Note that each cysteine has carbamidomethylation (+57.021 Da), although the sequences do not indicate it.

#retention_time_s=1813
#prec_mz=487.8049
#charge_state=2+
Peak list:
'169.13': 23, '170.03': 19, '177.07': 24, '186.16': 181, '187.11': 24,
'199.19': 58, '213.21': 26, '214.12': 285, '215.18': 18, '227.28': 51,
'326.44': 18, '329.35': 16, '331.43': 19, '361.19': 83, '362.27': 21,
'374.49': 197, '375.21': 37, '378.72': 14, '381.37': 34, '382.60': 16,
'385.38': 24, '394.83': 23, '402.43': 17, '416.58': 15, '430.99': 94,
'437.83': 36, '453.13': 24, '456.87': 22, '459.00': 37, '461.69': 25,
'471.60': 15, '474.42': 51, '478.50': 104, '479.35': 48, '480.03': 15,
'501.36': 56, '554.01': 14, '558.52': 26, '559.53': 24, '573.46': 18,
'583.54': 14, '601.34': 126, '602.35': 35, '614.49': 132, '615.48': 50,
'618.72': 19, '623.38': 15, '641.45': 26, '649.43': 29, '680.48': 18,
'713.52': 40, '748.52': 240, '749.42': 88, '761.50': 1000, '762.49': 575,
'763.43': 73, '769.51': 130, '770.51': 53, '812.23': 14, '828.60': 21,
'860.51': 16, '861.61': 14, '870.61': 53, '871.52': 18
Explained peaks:
y5+ 501.36
y6+ 614.49
y7+ 761.50
y7++ 381.37
y8++ 430.99
b2+ 214.12
b3+ 361.19
b4+ 474.42
b8+ 828.60
a2+ 186.16
b3+ isotope 362.27
y6+ isotope 615.48
y7+ isotope 762.49
Proposed peptides:
1) NVFIVALAK, near certain, 99%
PTMs: none
Monoisotopic mass: 973.5961 Da
Precursor neutral mass: 973.595 Da

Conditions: Sample from Eubacterium limosum. Sample details: strain: ATCC 8486; material: cells; medium: defined medium with 50 mM proline betaine; treatment: growth substrate proline betaine. The proteins were cleaved with trypsin. The experiment used Orbitrap Fusion as its mass spectrometer. Fragment masses are of low resolution, good to about 0.5 m/z.